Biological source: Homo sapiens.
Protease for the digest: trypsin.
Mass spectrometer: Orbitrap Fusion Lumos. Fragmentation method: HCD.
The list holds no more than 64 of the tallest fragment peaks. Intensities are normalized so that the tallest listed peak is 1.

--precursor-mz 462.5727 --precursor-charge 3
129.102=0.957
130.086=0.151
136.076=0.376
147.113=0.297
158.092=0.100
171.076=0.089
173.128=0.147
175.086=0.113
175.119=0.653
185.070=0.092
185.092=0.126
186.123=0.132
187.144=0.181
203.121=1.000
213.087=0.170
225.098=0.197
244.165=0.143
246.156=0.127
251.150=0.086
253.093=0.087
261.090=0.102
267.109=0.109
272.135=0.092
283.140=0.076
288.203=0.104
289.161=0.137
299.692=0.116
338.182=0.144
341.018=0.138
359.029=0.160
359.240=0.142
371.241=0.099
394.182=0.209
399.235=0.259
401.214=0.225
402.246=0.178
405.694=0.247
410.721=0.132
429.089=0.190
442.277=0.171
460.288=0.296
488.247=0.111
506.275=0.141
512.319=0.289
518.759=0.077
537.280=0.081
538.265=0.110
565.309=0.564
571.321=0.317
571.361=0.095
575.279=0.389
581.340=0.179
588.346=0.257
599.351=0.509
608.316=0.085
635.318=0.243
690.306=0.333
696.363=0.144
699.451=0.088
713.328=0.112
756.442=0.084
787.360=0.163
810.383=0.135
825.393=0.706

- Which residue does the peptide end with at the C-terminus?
  Arginine, R.

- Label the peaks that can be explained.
  y1-NH3 = 158.09 | y1 = 175.12 | a3 = 371.24 | y7 2+ = 394.18 | b3 = 399.24 | y3 = 401.21 | y4 = 488.25 | b4 = 512.32 | y5 = 575.28 | b5-H2O = 581.34 | b5 = 599.35 | y6 = 690.31 | y7 = 787.36

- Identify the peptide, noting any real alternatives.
  1. RLEISPDSSPER (prob. 99%)
Probably mixed in: TKDHTLVQTIAR (3+, m/z 461.60): y2 = 246.16 | y3 = 359.24 | y4 = 460.29 | y5 = 588.35 | b6 = 696.36